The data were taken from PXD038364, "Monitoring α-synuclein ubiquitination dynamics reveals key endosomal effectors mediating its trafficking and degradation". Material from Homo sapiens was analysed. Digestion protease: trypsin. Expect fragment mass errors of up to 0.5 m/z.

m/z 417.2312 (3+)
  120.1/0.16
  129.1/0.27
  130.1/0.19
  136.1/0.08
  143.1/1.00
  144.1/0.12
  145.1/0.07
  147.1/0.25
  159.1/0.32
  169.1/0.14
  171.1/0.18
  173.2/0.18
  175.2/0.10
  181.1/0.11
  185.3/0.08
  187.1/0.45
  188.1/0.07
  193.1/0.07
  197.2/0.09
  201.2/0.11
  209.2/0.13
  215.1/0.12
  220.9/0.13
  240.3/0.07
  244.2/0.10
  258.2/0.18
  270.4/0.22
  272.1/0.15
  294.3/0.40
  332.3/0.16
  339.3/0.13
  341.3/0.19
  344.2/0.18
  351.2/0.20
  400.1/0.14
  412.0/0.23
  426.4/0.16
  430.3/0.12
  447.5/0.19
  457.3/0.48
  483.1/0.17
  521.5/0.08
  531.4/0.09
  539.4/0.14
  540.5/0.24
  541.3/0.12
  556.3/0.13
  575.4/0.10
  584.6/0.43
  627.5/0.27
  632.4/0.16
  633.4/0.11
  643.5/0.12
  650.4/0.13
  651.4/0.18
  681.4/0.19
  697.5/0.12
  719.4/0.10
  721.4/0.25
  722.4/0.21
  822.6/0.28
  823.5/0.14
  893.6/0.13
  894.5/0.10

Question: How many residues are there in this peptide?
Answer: 12 amino acid residues.

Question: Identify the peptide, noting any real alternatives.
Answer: {"AVDAATAEKVFK": 0.99}

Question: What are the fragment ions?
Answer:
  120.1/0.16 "imm(F)"
  129.1/0.27 "y1-H2O+"
  130.1/0.19 "?"
  136.1/0.08 "?"
  143.1/1.00 "a2+"
  144.1/0.12 "?"
  145.1/0.07 "?"
  147.1/0.25 "y1+"
  159.1/0.32 "?"
  169.1/0.14 "?"
  171.1/0.18 "b2+"
  173.2/0.18 "?"
  175.2/0.10 "?"
  181.1/0.11 "?"
  185.3/0.08 "?"
  187.1/0.45 "?"
  188.1/0.07 "?"
  193.1/0.07 "?"
  197.2/0.09 "y3++"
  201.2/0.11 "?"
  209.2/0.13 "?"
  215.1/0.12 "?"
  220.9/0.13 "?"
  240.3/0.07 "?"
  244.2/0.10 "?"
  258.2/0.18 "a3+"
  270.4/0.22 "?"
  272.1/0.15 "?"
  294.3/0.40 "y2+"
  332.3/0.16 "?"
  339.3/0.13 "?"
  341.3/0.19 "?"
  344.2/0.18 "?"
  351.2/0.20 "?"
  400.1/0.14 "?"
  412.0/0.23 "y7++"
  426.4/0.16 "?"
  430.3/0.12 "?"
  447.5/0.19 "y8++"
  457.3/0.48 "?"
  483.1/0.17 "y9++"
  521.5/0.08 "y4+"
  531.4/0.09 "?"
  539.4/0.14 "?"
  540.5/0.24 "y10++"
  541.3/0.12 "?"
  556.3/0.13 "?"
  575.4/0.10 "?"
  584.6/0.43 "?"
  627.5/0.27 "?"
  632.4/0.16 "y5-H2O+"
  633.4/0.11 "?"
  643.5/0.12 "?"
  650.4/0.13 "y5+"
  651.4/0.18 "?"
  681.4/0.19 "?"
  697.5/0.12 "?"
  719.4/0.10 "?"
  721.4/0.25 "y6+"
  722.4/0.21 "?"
  822.6/0.28 "y7+"
  823.5/0.14 "y7+ iso1"
  893.6/0.13 "y8+"
  894.5/0.10 "y8+ iso1"

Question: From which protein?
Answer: Immunoglobulin G-binding protein G (spg, P06654, Streptococcus sp.), residues 246 to 257.